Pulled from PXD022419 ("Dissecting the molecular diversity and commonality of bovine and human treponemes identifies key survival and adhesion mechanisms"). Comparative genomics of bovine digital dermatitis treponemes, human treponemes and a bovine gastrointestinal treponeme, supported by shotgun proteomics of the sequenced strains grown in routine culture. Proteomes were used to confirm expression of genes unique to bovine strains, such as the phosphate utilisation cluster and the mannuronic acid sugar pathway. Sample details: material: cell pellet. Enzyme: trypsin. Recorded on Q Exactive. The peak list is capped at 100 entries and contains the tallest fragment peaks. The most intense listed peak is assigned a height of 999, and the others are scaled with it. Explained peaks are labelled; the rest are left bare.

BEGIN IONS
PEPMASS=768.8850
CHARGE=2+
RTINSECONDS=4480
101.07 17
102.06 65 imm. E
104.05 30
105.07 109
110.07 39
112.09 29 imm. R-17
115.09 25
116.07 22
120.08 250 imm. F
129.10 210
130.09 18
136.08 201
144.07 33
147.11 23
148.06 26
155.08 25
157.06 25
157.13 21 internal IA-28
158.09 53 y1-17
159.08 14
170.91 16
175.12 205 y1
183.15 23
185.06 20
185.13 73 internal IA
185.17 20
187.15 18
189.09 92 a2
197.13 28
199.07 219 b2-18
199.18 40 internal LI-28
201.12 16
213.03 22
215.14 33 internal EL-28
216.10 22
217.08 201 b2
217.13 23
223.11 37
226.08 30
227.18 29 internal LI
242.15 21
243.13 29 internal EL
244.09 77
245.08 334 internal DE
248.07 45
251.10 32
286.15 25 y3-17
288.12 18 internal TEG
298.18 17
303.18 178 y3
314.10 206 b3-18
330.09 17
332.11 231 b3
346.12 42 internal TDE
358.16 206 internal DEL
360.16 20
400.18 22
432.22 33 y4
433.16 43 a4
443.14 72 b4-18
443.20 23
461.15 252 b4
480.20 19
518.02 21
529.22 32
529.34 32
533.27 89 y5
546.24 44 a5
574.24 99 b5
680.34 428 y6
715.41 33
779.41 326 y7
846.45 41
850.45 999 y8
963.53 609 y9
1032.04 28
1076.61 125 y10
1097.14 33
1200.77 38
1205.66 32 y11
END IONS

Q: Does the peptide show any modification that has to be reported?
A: No, there is none to report.

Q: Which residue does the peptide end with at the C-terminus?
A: Arginine (R)

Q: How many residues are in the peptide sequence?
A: Number of residues: 14.

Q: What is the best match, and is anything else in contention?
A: DTDELIAVFTEGAR (high, 99%)

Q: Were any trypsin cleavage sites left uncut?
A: None.

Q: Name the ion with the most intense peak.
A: m/z 850.45 is y8: the last 8 residues (AVFTEGAR), charge 1+.